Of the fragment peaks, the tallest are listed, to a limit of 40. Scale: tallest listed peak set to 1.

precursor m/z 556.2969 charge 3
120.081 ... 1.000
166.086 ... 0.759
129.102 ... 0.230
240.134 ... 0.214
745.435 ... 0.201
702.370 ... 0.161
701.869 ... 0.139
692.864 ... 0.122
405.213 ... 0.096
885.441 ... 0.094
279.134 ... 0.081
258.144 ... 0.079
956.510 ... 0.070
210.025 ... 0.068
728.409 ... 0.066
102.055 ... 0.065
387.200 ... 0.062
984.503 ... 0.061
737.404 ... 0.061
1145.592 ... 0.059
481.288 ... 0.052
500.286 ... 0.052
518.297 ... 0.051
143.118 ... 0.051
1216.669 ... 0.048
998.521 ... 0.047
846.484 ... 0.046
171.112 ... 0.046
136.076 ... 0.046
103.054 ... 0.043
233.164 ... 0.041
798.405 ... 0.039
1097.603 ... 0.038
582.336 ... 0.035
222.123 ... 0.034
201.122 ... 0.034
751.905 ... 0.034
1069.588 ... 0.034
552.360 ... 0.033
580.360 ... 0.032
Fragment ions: {"y1": 166.09, "y6": 745.44, "y7": 846.48, "b2": 258.14, "b3": 405.21, "b4": 518.30, "b12 2+": 701.87, "y6-NH3": 728.41, "b2-H2O": 240.13, "b3-H2O": 387.20, "b4-H2O": 500.29, "b12-H2O 2+": 692.86, "a1": 102.06, "LS internal": 201.12, "PRIN internal": 481.29, "PRINV internal": 580.36, "imm(F)": 120.08, "b12 2+ isotope": 702.37}
Peptide call: EKFLSSETPRINVF - 99%
Modified residues: none
Elemental formula: C76H119N19O23
Calculated mass: 1665.8726 Da
Intensity explained: 71%
Bonds covered: 7 of 13
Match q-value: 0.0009
Organism: Homo sapiens
Stretches of unproven order: E1-K2, S5-E7, P9-N12

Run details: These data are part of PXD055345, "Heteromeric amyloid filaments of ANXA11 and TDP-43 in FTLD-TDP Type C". In terms of species, the sample is from Homo sapiens. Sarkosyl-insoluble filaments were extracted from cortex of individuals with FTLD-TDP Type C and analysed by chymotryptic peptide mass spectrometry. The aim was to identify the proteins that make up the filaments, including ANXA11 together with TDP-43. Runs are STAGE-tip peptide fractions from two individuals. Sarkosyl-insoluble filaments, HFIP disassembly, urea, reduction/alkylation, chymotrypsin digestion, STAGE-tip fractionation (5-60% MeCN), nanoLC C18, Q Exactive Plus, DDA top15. Recorded for this sample: material: prefrontal cortex, sarkosyl-insoluble filament extract; clinical group: FTLD-TDP type C; extract: sarkosyl-insoluble, chymotrypsin digest; fraction: 1. Proteins were cut into peptides with chymotrypsin. Peptides were fragmented with HCD and the spectra were recorded on Q Exactive Plus.